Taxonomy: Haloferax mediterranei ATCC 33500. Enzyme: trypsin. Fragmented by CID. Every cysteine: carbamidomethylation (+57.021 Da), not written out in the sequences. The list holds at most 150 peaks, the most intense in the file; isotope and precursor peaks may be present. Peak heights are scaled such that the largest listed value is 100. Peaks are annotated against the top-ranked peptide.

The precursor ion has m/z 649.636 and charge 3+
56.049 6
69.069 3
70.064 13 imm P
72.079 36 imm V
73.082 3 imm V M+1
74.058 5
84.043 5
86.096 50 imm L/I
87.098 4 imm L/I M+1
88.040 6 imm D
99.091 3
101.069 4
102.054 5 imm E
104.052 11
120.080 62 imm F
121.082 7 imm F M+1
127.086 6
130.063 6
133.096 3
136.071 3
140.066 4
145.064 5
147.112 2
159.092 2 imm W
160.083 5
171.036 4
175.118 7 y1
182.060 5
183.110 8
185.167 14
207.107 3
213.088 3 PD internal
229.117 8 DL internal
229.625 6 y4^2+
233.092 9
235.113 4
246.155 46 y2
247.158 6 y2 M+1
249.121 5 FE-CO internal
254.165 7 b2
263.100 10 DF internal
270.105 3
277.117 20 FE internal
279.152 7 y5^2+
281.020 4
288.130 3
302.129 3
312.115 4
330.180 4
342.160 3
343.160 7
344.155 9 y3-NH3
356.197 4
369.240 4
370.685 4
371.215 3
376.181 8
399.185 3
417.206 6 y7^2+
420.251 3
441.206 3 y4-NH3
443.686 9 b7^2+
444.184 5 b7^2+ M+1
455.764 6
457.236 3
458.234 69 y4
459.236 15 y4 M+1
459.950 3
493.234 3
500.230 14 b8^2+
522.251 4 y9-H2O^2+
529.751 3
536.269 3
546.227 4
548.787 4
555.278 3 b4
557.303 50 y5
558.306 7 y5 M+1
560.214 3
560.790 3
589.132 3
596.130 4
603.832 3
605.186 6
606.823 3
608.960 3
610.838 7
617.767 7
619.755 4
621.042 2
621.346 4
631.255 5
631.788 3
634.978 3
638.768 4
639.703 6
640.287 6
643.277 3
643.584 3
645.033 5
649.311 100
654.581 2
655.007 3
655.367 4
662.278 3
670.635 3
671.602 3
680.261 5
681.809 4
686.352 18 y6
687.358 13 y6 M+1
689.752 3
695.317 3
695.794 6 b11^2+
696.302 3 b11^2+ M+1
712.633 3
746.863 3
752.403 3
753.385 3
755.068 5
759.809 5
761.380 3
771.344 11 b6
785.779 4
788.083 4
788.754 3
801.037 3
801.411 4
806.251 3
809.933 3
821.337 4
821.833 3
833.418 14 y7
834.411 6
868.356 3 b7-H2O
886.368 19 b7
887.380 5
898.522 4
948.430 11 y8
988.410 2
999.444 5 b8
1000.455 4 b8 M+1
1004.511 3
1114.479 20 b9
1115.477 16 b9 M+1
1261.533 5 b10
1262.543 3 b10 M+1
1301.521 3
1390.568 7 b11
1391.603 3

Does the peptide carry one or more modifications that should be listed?
No reportable modification.

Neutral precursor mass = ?
Evaluating 3 × (m/z − 1.00728) gives 1945.886 Da.

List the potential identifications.
RPDWTDDLDFEVPDAR [confident]